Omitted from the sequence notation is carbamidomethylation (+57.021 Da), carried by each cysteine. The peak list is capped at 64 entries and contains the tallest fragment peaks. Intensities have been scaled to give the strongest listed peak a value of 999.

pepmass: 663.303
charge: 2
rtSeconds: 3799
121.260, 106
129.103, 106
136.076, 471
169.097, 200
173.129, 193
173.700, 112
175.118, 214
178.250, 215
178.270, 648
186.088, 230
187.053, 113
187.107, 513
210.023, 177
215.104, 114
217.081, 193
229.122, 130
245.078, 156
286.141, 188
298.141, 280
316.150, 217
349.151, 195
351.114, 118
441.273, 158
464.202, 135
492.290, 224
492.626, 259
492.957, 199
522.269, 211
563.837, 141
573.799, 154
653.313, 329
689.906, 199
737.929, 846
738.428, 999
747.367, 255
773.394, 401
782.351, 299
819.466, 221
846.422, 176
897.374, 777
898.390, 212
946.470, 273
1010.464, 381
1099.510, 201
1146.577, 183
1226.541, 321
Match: VSEIDEMFEAR (99%)
Calculated mass: 1324.5969 Da
Matched intensity: 30%
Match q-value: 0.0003
Precursor neutral mass: 1324.591 Da
Order not shown by the fragments: F8-A10
Peaks accounted for: 175.118 is y1 | 522.269 is y4 | 653.313 is y5 | 782.351 is y6 | 897.374 is y7 | 1010.464 is y8 | 1226.541 is y10 | 187.107 is b2 | 316.150 is b3 | 169.097 is b2-H2O | 298.141 is b3-H2O

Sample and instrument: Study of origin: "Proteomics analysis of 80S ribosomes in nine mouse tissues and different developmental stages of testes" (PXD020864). The sample was obtained from Mus musculus. Recorded for this sample: material: testis; time: adult; extract: 80S ribosome (monosome) proteins. Digestion enzyme: trypsin. Spectra from Orbitrap Fusion Lumos, fragmentation method HCD.